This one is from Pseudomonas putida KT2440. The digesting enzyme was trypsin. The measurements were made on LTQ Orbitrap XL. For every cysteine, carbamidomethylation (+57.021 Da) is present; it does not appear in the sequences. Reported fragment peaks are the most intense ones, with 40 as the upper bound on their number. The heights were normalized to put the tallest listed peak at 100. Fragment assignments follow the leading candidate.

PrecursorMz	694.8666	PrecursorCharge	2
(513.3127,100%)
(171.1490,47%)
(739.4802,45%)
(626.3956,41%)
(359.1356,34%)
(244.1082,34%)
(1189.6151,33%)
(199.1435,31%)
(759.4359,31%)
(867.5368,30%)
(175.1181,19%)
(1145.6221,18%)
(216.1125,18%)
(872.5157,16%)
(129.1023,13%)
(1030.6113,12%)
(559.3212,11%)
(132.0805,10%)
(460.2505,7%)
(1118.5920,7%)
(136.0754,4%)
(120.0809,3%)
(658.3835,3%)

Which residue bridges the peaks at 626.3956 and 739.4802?
Gap: 113.0846 | Match: leucine or isoleucine (L/I) | Residue mass: 113.0841

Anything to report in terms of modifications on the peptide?
None to report.

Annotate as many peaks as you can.
175.1181 = y1; 513.3127 = y4; 626.3956 = y5; 739.4802 = y6; 867.5368 = y7; 1030.6113 = y8; 1145.6221 = y9; 244.1082 = b2; 359.1356 = b3; 216.1125 = a2; 136.0754 = imm(Y)

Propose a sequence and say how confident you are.
GWDYQLLPIQR - near certain, 99%
Apparently also in the isolation window: VVADMLTVVGIDR (2+, m/z 694.38): 199.1435 = b2; 460.2505 = y4; 559.3212 = y5; 658.3835 = y6; 759.4359 = y7; 872.5157 = y8; 1189.6151 = y11